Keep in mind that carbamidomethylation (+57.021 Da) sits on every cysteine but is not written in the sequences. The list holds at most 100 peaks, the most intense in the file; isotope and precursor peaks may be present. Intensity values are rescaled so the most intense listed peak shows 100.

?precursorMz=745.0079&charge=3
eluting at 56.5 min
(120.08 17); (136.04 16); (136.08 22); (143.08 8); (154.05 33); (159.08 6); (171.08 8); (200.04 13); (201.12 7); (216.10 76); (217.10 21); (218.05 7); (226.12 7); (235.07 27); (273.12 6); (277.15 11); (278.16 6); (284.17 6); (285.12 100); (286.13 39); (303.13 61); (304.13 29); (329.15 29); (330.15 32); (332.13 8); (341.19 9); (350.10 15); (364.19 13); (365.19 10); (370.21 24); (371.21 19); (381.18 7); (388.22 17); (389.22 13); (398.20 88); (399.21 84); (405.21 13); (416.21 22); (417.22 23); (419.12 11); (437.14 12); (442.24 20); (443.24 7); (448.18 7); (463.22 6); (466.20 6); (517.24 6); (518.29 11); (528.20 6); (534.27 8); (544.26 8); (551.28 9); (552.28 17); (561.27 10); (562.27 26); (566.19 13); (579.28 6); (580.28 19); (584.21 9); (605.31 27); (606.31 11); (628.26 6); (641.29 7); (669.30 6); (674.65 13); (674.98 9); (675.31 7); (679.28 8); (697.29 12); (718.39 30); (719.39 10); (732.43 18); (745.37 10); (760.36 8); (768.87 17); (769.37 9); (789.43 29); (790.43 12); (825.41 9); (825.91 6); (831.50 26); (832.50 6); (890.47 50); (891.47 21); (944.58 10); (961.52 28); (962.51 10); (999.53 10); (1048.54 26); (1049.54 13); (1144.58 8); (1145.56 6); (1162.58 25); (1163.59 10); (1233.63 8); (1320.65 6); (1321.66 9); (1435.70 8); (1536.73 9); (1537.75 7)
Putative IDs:
- SM(+15.99)DSFITDSANSATALYTGHK (very high)
Mods: oxidation on M2 | Precursor error: +0.6 ppm | Cleavages seen: 18 of 20 | Source protein: alkaline phosphatase (AO090012000725, Q2UC62) | Residues: 213-233 | Protein's organism: Aspergillus oryzae | Measured neutral mass: 2232.002 Da | Order not shown by the fragments: S1-M2, H20-K21
Identified fragments: y2 at 284.17, y3 at 341.19, y4 at 442.24, y5 at 605.31, y6 at 718.39, y7 at 789.43, y8 at 890.47, y9 at 961.52, y10 at 1048.54, y11 at 1162.58, y12 at 1233.63, y13 at 1320.65, y14 at 1435.70, y15 at 1536.73, y15++ at 768.87, y16++ at 825.41, b2 at 235.07, b3 at 350.10, b4 at 437.14, b5 at 584.21, b6 at 697.29, y11-H2O at 1144.58, y11-NH3 at 1145.56, y15-NH3++ at 760.36, b2-CH4SO at 171.08, b4-H2O at 419.12, b5-H2O at 566.19, b6-H2O at 679.28, internal-SAN at 273.12, internal-DSFI at 463.22, immonium F at 120.08, immonium Y at 136.08, y5 isotope at 606.31, y6 isotope at 719.39, y15++ isotope at 769.37, y7 isotope at 790.43, y16++ isotope at 825.91, y8 isotope at 891.47, y9 isotope at 962.51, y10 isotope at 1049.54, y11 isotope at 1163.59, y13 isotope at 1321.66, y15 isotope at 1537.75

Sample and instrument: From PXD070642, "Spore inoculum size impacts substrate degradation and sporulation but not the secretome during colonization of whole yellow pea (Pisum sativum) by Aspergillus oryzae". Organisms in this study: Lathyrus oleraceus and Aspergillus oryzae RIB40. Experimental condition: material: aqueous extract of colonized pea; time: 7 days; medium: whole yellow pea (solid-state fermentation). For digestion, trypsin was used. The instrument was Orbitrap Exploris 480.